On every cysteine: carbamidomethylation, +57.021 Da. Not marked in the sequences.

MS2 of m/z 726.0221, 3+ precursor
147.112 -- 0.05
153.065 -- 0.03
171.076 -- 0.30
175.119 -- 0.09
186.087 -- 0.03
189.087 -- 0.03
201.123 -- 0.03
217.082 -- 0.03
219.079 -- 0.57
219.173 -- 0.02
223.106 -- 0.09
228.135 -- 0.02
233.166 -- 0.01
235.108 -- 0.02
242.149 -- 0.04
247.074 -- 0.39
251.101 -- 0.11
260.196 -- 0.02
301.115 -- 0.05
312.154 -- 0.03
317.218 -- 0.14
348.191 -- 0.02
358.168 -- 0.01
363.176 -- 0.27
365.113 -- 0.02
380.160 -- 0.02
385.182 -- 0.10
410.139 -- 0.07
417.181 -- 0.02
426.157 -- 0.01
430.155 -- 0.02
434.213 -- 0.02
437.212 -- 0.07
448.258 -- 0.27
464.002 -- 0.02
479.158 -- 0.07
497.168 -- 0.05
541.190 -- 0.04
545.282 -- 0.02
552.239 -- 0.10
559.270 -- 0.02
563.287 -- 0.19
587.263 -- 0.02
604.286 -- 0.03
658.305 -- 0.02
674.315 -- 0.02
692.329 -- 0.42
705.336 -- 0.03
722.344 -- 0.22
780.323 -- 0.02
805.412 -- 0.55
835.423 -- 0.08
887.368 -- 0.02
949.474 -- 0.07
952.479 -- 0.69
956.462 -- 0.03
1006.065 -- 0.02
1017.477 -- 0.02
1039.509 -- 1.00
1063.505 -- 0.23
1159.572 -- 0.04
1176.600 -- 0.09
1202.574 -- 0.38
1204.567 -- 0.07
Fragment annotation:
175.119 y1
189.087 a2
217.082 b2
312.154 b3-18
437.212 y3
552.239 y4
559.270 a5
587.263 b5
658.305 b6
722.344 y5
835.423 y6
887.368 b8
949.474 y7
1063.505 y8
1159.572 y9-17
1176.600 y9
Hits:
1. DTLQEANDILNNLK(+42.01)DFDR (probable)
Molecular formula: C92H146N26O35 | Error: +0.0 ppm | Explained intensity: 15% | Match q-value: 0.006 | Source protein: Laminin subunit gamma-1 (LAMC1, P11047) | Observed mass: 2175.044 Da | Order not shown by the fragments: D1-T2, L3-E5, N7-D8, F16-D17

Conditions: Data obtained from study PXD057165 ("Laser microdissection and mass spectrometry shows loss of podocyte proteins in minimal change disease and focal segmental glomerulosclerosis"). Source organism: Homo sapiens. Observational proteomic study comparing podocyte proteins in laser-microdissected glomeruli from kidney biopsies of adults with minimal change disease and primary focal segmental glomerulosclerosis against membranous nephropathy (proteinuric control) and time-zero kidney transplant biopsies (nonproteinuric control). Each case was processed and analysed separately by label-free LC-MS/MS. Sample details: material: kidney glomeruli (laser-microdissected, FFPE biopsy); clinical group: membranous nephropathy. Enzyme: trypsin. The instrument was Q Exactive.